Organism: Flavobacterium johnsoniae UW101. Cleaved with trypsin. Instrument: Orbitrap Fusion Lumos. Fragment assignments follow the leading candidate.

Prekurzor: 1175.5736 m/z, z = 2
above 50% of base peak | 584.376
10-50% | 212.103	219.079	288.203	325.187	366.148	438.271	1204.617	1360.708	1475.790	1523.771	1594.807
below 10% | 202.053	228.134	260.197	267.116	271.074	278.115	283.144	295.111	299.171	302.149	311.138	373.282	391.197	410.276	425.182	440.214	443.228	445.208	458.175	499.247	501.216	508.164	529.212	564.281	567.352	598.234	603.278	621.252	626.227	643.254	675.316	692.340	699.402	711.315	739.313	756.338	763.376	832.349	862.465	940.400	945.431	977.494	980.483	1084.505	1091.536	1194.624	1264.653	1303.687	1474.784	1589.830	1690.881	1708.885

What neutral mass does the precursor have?
2349.133 Da. Working: subtract the proton mass 1.00728 from the m/z, then multiply by 2.

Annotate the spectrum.
y(5) 584.376, b(2) 219.079, PNL internal 325.187, y(12) 1360.708, b(3) 366.148, y(10) 1204.617, y(13) 1523.771, PN internal 212.103, y(14) 1594.807, PNLI internal 438.271, FYN internal 425.182, b(6)-CH4SO 692.340, y(7) 862.465, y(9) 1091.536, b(6) 756.338, b(5)-NH3 626.227, y(8) 977.494, YNL internal 391.197, M[Oxidation]F internal 295.111, y(6) 699.402, FY-CO internal 283.144, NLA internal 299.171, NL internal 228.134, a(4) 501.216, y(2) 260.197, DPNL internal 440.214, b(7)-CH4SO 763.376, y(3) 373.282, b(5) 643.254, y(11) 1303.687, b(3)-CH4SO 302.149, y(5)-NH3 567.352, FY internal 311.138, b(6)-NH3 739.313, NDYD internal 508.164, b(4) 529.212, M[Oxidation]FY internal 458.175, M[Oxidation]F-CO internal 267.116, YN internal 278.115, y(15)-NH3 1690.881

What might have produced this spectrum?
AM[Oxidation]FYNLAYGVLNDYDPNLIK
How sure: 99%

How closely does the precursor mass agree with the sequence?
Computed m/z 1175.5748, giving -1.1 ppm error.